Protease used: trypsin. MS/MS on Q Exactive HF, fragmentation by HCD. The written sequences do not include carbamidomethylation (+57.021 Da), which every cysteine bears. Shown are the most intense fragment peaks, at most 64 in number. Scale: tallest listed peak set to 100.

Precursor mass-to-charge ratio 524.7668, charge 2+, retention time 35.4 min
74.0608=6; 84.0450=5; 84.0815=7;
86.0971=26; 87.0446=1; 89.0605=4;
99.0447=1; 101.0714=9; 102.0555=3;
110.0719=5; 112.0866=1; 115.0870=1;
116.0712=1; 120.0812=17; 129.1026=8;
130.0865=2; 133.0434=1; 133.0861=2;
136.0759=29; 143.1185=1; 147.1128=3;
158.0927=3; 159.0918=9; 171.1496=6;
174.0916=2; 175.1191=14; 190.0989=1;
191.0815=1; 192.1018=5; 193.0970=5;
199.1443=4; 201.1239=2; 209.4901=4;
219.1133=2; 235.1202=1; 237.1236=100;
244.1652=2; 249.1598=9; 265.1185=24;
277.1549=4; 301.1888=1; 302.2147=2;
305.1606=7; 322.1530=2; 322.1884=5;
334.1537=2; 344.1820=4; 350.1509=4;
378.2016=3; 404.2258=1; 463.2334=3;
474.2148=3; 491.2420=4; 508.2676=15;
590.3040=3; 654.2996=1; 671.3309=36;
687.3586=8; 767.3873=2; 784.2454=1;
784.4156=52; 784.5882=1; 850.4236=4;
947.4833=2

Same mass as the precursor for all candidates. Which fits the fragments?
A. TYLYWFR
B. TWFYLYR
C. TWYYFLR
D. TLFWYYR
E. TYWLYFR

Option: A; peptide: TYLYWFR. Matched b and y ions by option: 8 for A, 2 for B, 2 for C, 2 for D and 5 for E.

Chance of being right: 99%
Annotation: 175.12 (y1+) | 322.19 (y2+) | 508.27 (y3+) | 671.33 (y4+) | 784.42 (y5+) | 947.48 (y6+) | 265.12 (b2+) | 378.20 (b3+) | 158.09 (y1-NH3+) | 305.16 (y2-NH3+) | 491.24 (y3-NH3+) | 654.30 (y4-NH3+) | 767.39 (y5-NH3+) | 74.06 (a1+) | 237.12 (a2+) | 249.16 (int(YL-CO)) | 277.15 (int(YL)) | 322.15 (int(YW-CO)) | 334.15 (int(WF)) | 350.15 (int(YW)) | 463.23 (int(LYW)) | 86.10 (imm L/I) | 112.09 (imm R-NH3) | 120.08 (imm F) | 136.08 (imm Y) | 159.09 (imm W)